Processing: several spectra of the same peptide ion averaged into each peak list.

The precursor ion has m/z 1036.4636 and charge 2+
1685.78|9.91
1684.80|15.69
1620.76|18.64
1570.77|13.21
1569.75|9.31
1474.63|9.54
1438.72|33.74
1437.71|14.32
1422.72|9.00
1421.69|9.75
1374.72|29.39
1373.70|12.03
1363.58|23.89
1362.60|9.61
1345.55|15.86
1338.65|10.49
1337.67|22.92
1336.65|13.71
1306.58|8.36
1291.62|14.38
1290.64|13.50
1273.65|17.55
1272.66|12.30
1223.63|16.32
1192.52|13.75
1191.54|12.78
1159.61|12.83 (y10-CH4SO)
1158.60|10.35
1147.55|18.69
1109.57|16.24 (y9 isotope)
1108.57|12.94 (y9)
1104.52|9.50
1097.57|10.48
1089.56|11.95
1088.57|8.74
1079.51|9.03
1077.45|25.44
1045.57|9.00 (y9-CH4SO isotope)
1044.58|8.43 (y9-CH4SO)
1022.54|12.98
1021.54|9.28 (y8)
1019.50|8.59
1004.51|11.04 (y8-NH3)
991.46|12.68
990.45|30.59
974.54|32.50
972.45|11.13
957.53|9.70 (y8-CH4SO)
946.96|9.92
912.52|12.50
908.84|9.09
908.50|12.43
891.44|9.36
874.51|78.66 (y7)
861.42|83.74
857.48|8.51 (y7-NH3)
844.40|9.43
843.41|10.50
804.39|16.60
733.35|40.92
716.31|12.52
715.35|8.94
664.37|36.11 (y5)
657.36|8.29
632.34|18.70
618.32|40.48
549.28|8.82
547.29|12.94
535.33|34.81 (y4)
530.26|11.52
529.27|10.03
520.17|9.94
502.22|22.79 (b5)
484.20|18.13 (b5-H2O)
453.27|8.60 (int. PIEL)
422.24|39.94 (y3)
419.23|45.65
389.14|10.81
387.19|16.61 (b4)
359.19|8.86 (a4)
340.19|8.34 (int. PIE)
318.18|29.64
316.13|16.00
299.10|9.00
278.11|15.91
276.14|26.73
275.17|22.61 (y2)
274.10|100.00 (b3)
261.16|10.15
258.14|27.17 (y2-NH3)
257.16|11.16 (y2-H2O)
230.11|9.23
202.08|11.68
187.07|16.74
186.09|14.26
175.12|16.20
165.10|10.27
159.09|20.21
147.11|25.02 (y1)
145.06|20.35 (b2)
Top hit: SGEIDMTN(deam)N(deam)SM(ox)PIELFQK
Confidence in the match: 99%
Mods: deamidation on N8, deamidation on N9 and oxidation on M11
Chemical formula: C87H138N20O34S2
Theoretical neutral mass: 2070.9126 Da
Explained intensity: 32%
Protein match: Periplasmic oligopeptide-binding protein OppA (oppA, P23843)
Order taken from the database: S1-G2, M6-N9, P12-I13

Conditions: The sample was prepared from Escherichia coli. Which fragmentation method? HCD.